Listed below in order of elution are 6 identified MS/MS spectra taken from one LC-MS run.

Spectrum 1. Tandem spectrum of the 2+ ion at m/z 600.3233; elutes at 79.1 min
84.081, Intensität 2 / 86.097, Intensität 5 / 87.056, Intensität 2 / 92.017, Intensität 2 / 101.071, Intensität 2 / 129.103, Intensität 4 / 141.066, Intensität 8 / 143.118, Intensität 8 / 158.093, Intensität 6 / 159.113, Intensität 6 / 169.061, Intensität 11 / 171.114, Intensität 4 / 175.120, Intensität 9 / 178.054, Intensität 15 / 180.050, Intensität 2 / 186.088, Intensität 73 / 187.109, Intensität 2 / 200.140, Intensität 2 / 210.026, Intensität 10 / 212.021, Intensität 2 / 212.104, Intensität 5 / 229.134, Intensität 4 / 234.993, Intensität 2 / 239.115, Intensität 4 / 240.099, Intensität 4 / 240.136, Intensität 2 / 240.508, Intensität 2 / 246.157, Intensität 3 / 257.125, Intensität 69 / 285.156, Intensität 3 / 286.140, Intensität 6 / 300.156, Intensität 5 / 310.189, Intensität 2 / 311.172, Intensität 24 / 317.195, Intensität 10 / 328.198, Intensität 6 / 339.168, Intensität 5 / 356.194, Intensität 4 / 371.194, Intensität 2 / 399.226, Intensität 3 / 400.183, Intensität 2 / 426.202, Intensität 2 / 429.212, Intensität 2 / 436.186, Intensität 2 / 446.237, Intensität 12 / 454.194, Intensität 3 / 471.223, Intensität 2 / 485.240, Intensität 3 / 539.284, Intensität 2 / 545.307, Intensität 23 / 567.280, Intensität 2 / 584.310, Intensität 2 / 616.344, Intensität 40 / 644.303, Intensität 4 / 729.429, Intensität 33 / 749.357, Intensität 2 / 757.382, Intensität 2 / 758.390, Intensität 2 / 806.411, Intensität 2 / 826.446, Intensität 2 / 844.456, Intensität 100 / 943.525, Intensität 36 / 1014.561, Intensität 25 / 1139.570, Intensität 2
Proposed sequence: ANAVDLAVEAAR (0.99)
Mods: none; Monoisotopic mass: 1198.6306 Da; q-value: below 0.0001; Measured neutral mass: 1198.632 Da; Residues the ladder does not order: A1-N2
Peaks accounted for: 86.097 immonium L/I, 87.056 immonium N, 143.118 int(AV-CO), 158.093 a2, 169.061 b2-NH3, 171.114 int(AV), 175.120 y1, 186.088 b2, 229.134 a3, 239.115 b3-H2O, 240.099 b3-NH3, 246.157 y2, 257.125 b3, 285.156 int(NAV), 286.140 int(AVD), 300.156 int(DLA), 317.195 y3, 328.198 a4, 339.168 b4-NH3, 356.194 b4, 371.194 int(AVEA), 399.226 int(AVDL), 400.183 int(NAVD), 429.212 y4-NH3, 446.237 y4, 454.194 b5-NH3, 471.223 b5, 545.307 y5, 567.280 b6-NH3, 584.310 b6, 616.344 y6, 729.429 y7, 826.446 y8-H2O, 844.456 y8, 943.525 y9, 1014.561 y10

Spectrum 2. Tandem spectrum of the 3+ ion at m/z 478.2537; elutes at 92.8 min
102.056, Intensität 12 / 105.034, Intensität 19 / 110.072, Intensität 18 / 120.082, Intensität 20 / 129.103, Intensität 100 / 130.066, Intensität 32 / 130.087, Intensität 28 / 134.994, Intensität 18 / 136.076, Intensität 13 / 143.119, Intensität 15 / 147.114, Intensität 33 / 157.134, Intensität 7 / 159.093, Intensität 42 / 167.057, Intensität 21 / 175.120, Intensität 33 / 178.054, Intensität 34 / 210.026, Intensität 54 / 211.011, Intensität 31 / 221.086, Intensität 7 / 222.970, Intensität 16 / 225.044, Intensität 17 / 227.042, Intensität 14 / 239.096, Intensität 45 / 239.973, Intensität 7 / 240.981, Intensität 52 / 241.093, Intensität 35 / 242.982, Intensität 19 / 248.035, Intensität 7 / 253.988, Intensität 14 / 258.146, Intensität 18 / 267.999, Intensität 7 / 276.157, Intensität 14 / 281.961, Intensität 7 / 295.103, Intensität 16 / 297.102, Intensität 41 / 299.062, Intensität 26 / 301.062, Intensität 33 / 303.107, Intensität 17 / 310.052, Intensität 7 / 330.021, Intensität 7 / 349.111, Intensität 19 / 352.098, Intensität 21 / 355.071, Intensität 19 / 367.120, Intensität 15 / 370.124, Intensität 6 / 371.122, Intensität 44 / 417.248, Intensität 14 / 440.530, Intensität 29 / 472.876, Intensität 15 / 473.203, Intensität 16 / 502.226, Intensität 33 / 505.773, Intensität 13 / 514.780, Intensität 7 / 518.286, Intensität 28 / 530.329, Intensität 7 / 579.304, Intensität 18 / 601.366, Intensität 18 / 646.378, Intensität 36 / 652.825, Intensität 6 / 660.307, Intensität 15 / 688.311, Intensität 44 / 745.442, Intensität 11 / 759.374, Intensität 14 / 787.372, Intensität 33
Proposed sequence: REESWVKLEEK (0.99)
Mods: none; Monoisotopic mass: 1431.7358 Da; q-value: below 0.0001; Measured neutral mass: 1431.739 Da; Residues the ladder does not order: R1-S4
Peaks accounted for: 102.056 immonium E, 129.103 y1-H2O, 130.066 y2-NH3(2+), 130.087 y1-NH3, 147.114 y1, 159.093 immonium W, 258.146 y2-H2O, 276.157 y2, 502.226 b4, 505.773 b8-H2O(2+), 514.780 b8(2+), 518.286 y4, 579.304 b9(2+), 646.378 y5, 688.311 b5, 745.442 y6, 787.372 b6

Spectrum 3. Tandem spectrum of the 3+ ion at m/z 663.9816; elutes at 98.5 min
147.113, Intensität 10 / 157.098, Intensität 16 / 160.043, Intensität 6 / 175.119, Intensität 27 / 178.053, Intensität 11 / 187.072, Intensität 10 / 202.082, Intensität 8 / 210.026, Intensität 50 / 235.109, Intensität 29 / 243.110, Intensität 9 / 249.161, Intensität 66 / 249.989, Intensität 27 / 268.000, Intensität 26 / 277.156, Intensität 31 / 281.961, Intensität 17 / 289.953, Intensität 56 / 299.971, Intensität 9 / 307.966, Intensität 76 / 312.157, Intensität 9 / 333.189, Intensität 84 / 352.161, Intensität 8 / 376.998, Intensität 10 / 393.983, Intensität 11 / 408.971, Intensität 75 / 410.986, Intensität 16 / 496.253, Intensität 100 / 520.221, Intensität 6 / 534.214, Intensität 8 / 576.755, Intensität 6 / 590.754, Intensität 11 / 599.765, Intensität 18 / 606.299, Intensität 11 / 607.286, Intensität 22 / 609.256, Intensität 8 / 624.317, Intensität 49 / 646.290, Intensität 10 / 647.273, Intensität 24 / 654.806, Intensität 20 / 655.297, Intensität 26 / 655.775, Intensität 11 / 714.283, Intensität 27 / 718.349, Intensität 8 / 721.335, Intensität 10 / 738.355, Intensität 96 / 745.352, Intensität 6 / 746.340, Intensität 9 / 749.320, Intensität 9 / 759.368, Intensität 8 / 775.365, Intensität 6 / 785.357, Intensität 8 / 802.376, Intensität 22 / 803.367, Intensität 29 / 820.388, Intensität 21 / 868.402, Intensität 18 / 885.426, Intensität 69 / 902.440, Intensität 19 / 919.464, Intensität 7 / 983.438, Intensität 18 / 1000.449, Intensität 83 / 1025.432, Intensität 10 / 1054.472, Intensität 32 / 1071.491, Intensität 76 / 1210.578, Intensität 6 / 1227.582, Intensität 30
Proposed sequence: YLTDNGVGVADFNQYGTR (0.99)
Mods: none; Monoisotopic mass: 1988.9228 Da; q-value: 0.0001; Measured neutral mass: 1988.923 Da; Residues the ladder does not order: Y1-L2, T3-V7, G16-T17
Peaks accounted for: 157.098 int(GV), 175.119 y1, 187.072 int(AD), 243.110 int(NQ), 249.161 a2, 277.156 b2, 333.189 y3, 496.253 y4, 606.299 y5-H2O, 607.286 y5-NH3, 624.317 y5, 646.290 b6-H2O, 647.273 b6-NH3, 721.335 y6-NH3, 738.355 y6, 745.352 b7-H2O, 746.340 b7-NH3, 802.376 b8-H2O, 803.367 b8-NH3, 820.388 b8, 868.402 y7-NH3, 885.426 y7, 919.464 b9, 1000.449 y8, 1054.472 y9-NH3, 1071.491 y9, 1227.582 y11

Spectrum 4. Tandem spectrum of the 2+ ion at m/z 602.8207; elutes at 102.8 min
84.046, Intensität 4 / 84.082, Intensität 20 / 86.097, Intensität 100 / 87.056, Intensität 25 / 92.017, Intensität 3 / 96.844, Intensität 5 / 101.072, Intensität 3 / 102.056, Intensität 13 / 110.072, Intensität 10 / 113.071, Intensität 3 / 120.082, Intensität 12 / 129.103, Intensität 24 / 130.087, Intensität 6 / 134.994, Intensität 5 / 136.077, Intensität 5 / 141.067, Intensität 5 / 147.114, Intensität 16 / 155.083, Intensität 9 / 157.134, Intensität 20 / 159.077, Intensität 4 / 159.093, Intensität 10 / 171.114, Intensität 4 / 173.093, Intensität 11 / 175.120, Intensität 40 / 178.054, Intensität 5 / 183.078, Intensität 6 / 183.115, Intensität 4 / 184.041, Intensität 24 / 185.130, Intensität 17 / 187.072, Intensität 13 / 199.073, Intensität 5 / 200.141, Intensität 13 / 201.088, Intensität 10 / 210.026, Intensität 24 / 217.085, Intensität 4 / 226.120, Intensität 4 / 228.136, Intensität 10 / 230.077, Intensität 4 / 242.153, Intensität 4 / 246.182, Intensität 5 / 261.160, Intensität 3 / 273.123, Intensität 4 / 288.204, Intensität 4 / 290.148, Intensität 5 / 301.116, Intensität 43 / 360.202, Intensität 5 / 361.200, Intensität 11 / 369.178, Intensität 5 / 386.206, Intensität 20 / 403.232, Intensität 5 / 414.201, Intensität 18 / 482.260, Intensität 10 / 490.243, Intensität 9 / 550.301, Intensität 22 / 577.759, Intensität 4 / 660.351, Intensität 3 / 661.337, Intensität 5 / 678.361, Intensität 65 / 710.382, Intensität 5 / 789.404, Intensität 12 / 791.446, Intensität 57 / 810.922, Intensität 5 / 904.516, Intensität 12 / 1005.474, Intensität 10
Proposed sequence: ADNLIQFIDR (0.99)
Mods: none; Monoisotopic mass: 1203.6248 Da; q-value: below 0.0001; Measured neutral mass: 1203.627 Da; Residues the ladder does not order: A1-D2
Peaks accounted for: 84.046 immonium Q-NH3, 86.097 immonium L/I, 87.056 immonium N, 101.072 immonium Q, 120.082 immonium F, 159.077 a2, 175.120 y1, 187.072 b2, 200.141 int(NL-CO), 228.136 int(NL), 230.077 int(DN), 242.153 int(IQ), 261.160 int(FI), 273.123 a3, 290.148 y2, 301.116 b3, 386.206 y3-NH3, 403.232 y3, 414.201 b4, 550.301 y4, 660.351 y5-H2O, 661.337 y5-NH3, 678.361 y5, 791.446 y6

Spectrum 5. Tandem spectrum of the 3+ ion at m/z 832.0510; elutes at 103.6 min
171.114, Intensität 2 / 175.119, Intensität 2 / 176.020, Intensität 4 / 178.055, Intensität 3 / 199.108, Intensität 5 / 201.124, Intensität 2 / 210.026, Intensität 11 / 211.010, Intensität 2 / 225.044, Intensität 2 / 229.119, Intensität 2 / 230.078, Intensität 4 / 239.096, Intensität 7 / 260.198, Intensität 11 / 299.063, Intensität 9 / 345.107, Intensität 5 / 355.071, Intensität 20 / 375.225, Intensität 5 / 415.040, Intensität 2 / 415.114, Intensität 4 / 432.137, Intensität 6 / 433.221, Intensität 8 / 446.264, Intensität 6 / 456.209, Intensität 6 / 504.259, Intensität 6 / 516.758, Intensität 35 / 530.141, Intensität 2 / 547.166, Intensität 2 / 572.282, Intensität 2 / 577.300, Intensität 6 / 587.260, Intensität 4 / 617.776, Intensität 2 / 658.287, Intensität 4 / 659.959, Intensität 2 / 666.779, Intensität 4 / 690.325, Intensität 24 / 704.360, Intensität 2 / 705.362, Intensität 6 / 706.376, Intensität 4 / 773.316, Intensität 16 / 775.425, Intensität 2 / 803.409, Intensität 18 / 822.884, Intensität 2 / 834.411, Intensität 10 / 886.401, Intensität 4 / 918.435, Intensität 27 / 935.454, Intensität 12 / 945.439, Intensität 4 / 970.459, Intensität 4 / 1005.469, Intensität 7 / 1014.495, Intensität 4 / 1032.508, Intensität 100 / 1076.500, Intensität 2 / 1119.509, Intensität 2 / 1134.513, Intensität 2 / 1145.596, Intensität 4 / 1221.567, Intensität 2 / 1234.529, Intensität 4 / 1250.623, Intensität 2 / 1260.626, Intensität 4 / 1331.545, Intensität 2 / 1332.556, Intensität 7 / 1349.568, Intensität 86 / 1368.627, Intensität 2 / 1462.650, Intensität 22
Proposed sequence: RFEAGELDSNDDIPTEQMADLK (0.99)
Mods: none; Monoisotopic mass: 2493.1329 Da; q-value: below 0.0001; Measured neutral mass: 2493.131 Da; Residues the ladder does not order: R1-E3, G5-E6, L21-K22
Peaks accounted for: 171.114 int(PT-CO), 199.108 int(PT), 201.124 int(LD-CO), 229.119 int(LD), 230.078 int(ND), 260.198 y2, 345.107 int(NDD), 375.225 y3, 432.137 int(DSND), 433.221 b3, 446.264 y4, 456.209 int(PTEQ), 504.259 b4, 516.758 y9(2+), 577.300 y5, 617.776 b11(2+), 658.287 int(PTEQMA), 666.779 b12-NH3(2+), 690.325 b6, 705.362 y6, 803.409 b7, 834.411 y7, 886.401 b16-H2O(2+), 918.435 b8, 935.454 y8, 1005.469 b9, 1014.495 y9-H2O, 1032.508 y9, 1119.509 b10, 1145.596 y10, 1234.529 b11, 1260.626 y11, 1331.545 b12-H2O, 1349.568 b12, 1462.650 b13

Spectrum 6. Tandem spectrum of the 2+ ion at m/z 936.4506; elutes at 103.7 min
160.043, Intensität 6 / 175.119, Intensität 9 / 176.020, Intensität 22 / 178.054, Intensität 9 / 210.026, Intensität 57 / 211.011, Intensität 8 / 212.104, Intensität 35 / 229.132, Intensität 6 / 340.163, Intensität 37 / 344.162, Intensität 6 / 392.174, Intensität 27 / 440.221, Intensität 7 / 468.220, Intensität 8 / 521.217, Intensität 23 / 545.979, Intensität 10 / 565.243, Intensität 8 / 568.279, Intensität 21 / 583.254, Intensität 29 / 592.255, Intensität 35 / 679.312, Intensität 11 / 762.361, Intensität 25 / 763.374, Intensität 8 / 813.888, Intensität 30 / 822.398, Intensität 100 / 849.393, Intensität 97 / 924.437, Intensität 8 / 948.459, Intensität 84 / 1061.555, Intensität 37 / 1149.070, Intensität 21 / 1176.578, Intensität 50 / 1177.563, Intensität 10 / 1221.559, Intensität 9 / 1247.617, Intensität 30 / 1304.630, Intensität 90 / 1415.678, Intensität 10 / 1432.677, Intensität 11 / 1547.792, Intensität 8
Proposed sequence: LDPNQGADIVSGIAEGC[Carbamidomethyl]R (0.99)
Mods: carbamidomethylation on C17; Monoisotopic mass: 1870.8843 Da; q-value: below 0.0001; Measured neutral mass: 1870.887 Da; Residues the ladder does not order: L1-D2, P3-N4, G12-I13, G16-C17
Peaks accounted for: 175.119 y1, 212.104 int(PN), 340.163 int(PNQ), 392.174 y3, 440.221 b4, 468.220 int(PNQGA), 521.217 y4, 568.279 b5, 583.254 int(PNQGAD), 592.255 y5, 679.312 b7-NH3, 762.361 y7, 813.888 y16-NH3(2+), 822.398 y16(2+), 849.393 y8, 924.437 b9, 948.459 y9, 1061.555 y10, 1176.578 y11, 1247.617 y12, 1304.630 y13, 1415.678 y14-NH3, 1432.677 y14

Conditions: Proteins were digested with trypsin. Recorded on Q Exactive.